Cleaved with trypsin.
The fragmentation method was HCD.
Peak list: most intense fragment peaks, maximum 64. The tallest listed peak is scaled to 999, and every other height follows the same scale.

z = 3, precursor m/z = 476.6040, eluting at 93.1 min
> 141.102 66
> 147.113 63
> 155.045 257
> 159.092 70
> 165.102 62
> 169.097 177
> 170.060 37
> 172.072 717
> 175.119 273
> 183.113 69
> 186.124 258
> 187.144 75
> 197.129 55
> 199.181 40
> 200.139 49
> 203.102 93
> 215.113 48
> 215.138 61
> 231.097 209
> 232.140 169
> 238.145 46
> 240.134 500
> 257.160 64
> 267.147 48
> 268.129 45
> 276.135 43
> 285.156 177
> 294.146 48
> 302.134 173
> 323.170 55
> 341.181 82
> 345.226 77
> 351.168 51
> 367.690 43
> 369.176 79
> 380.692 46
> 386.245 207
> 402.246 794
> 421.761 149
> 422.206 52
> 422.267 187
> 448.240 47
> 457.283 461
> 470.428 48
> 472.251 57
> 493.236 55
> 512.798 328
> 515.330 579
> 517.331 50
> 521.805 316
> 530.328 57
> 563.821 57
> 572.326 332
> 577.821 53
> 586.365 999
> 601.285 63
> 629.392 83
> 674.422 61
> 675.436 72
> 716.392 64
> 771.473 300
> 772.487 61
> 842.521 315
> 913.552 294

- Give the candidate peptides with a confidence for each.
  GNLTEAAK(+57.02)ALGIGR
How sure: probable, 90%
Competing matches: none found

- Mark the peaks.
  155.045  b2-17
172.072  b2
175.119  y1
187.144  int LT-28
197.129  int LT-18
203.102  int TE-28
215.113  y2-17
215.138  int LT
231.097  int TE
232.140  y2
257.160  a3
267.147  b3-18
268.129  b3-17
285.156  b3
302.134  int TEA
345.226  y3
369.176  b4-17
386.245  y7^2+
402.246  y4
421.761  y8^2+
448.240  b9-18^2+
457.283  y9^2+
512.798  y10-18^2+
515.330  y5
521.805  y10^2+
563.821  y11-17^2+
572.326  y11^2+
586.365  y6
771.473  y7
842.521  y8
913.552  y9

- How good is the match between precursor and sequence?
  Error in ppm: +0.7 (calculated m/z 476.6037).

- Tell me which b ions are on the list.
  b2 and b3.